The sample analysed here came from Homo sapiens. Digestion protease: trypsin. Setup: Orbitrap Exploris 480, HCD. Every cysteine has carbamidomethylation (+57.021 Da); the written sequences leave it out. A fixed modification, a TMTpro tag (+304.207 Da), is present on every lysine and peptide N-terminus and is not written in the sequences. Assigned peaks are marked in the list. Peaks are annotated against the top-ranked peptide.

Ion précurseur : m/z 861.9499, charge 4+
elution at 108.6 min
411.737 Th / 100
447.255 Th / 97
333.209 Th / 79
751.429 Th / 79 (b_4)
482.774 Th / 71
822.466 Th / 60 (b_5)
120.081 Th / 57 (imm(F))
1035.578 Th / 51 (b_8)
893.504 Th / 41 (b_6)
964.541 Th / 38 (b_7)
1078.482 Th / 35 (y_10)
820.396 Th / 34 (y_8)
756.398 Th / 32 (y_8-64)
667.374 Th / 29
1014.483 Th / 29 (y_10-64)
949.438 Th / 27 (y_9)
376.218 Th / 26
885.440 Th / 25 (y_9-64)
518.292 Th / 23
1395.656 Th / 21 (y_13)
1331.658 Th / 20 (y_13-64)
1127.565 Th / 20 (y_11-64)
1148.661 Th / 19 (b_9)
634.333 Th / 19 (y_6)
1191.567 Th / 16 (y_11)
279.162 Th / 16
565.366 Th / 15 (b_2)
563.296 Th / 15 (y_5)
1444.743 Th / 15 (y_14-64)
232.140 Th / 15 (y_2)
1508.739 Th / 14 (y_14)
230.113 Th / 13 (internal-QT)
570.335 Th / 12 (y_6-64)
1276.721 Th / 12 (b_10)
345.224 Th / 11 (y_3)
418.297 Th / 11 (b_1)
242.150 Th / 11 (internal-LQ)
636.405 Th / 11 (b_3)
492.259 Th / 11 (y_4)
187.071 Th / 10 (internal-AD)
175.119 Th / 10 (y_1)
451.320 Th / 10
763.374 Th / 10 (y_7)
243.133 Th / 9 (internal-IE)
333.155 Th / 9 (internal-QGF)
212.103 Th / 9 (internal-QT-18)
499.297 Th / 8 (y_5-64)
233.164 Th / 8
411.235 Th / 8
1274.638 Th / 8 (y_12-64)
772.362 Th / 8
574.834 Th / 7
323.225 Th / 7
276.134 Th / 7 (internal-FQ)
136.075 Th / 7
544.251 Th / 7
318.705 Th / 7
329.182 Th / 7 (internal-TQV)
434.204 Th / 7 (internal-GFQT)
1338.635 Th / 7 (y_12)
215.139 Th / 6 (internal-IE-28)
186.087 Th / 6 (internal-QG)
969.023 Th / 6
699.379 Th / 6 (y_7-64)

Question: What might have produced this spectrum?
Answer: LFADAAAALQGFQTQVLGFIEEGEAAM[Oxidation]LGR [99%]